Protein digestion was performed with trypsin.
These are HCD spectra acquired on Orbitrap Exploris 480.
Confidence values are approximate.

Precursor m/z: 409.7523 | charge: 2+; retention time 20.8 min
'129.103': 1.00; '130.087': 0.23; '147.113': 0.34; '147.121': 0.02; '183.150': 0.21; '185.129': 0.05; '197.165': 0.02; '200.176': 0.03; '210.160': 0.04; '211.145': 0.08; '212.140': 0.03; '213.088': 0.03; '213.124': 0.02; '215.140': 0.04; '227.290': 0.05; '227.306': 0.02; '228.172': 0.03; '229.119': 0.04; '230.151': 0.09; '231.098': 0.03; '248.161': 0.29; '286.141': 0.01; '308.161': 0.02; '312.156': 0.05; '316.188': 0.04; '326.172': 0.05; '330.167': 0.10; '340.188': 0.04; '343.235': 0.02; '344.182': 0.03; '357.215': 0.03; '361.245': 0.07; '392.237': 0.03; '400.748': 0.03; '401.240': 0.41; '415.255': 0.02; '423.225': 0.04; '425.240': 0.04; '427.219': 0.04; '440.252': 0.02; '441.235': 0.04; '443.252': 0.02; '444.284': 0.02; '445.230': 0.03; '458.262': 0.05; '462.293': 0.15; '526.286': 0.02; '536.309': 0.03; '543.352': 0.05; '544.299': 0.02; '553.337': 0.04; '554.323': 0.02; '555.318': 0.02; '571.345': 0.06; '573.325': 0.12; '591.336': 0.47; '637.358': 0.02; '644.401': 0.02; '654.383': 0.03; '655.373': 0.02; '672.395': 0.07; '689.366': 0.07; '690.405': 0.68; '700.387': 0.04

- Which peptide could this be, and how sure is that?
  KVETLTK [99%]

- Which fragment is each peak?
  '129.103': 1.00 y(1)-H2O; '130.087': 0.23 y(1)-NH3; '147.113': 0.34 y(1); '147.121': 0.02 ?; '183.150': 0.21 ?; '185.129': 0.05 ?; '197.165': 0.02 ?; '200.176': 0.03 a(2); '210.160': 0.04 b(2)-H2O; '211.145': 0.08 b(2)-NH3; '212.140': 0.03 ?; '213.088': 0.03 internal-ET-H2O; '213.124': 0.02 ?; '215.140': 0.04 internal-TL; '227.290': 0.05 ?; '227.306': 0.02 ?; '228.172': 0.03 b(2); '229.119': 0.04 internal-VE; '230.151': 0.09 y(2)-H2O; '231.098': 0.03 internal-ET; '248.161': 0.29 y(2); '286.141': 0.01 ?; '308.161': 0.02 ?; '312.156': 0.05 internal-VET-H2O; '316.188': 0.04 internal-TLT; '326.172': 0.05 internal-ETL-H2O; '330.167': 0.10 internal-VET; '340.188': 0.04 b(3)-NH3; '343.235': 0.02 y(3)-H2O; '344.182': 0.03 internal-ETL; '357.215': 0.03 b(3); '361.245': 0.07 y(3); '392.237': 0.03 ?; '400.748': 0.03 p-H2O²⁺; '401.240': 0.41 p-NH3²⁺; '415.255': 0.02 ?; '423.225': 0.04 ?; '425.240': 0.04 ?; '427.219': 0.04 ?; '440.252': 0.02 b(4)-H2O; '441.235': 0.04 b(4)-NH3; '443.252': 0.02 internal-VETL; '444.284': 0.02 y(4)-H2O; '445.230': 0.03 internal-ETLT; '458.262': 0.05 b(4); '462.293': 0.15 y(4); '526.286': 0.02 ?; '536.309': 0.03 ?; '543.352': 0.05 a(5); '544.299': 0.02 ?; '553.337': 0.04 b(5)-H2O; '554.323': 0.02 b(5)-NH3; '555.318': 0.02 ?; '571.345': 0.06 b(5); '573.325': 0.12 y(5)-H2O; '591.336': 0.47 y(5); '637.358': 0.02 ?; '644.401': 0.02 a(6); '654.383': 0.03 b(6)-H2O; '655.373': 0.02 b(6)-NH3; '672.395': 0.07 b(6); '689.366': 0.07 ?; '690.405': 0.68 y(6); '700.387': 0.04 ?

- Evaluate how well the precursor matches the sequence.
  By calculation the m/z is 409.7527, which means an error of -1.1 ppm.

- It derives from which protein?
  Microtubule-associated protein 70-1 (MAP70.1, Q9C9X0), residues 552 to 558; it is shared, with other genes numbering 13.